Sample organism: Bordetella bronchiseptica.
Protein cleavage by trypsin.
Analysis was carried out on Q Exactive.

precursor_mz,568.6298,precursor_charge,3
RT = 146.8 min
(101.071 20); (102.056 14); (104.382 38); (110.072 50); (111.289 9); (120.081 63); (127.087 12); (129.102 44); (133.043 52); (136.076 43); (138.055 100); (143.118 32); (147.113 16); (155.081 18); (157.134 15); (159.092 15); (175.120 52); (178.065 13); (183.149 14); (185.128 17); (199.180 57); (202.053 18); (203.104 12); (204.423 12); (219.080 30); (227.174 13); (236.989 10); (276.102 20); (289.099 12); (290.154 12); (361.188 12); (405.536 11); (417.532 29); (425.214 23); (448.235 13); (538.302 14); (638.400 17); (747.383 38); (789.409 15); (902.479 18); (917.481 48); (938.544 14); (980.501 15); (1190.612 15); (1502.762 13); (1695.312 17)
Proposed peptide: LLC[+57.0215]QGMVLNHIYSR
Match confidence: highly likely, 90%
Other candidates: none
PTMs: carbamidomethylation on C3
Calculated monoisotopic mass: 1702.8647 Da
Error: +1.7 ppm
Intensity explained: 31%
Bonds covered: 6 of 13
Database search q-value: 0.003
Source protein: Leucine--tRNA ligase (leuS, Q7WH33)
Neutral mass: 1702.868 Da
Order not shown by the fragments: C3-V7, N9-H10, Y12-S13
Annotated peaks:
101.07 → imm(Q)
110.07 → imm(H)
133.04 → imm(C(cam))
136.08 → imm(Y)
175.12 → y1
199.18 → a2
227.17 → b2
425.21 → y3
538.30 → y4
789.41 → y6
902.48 → y7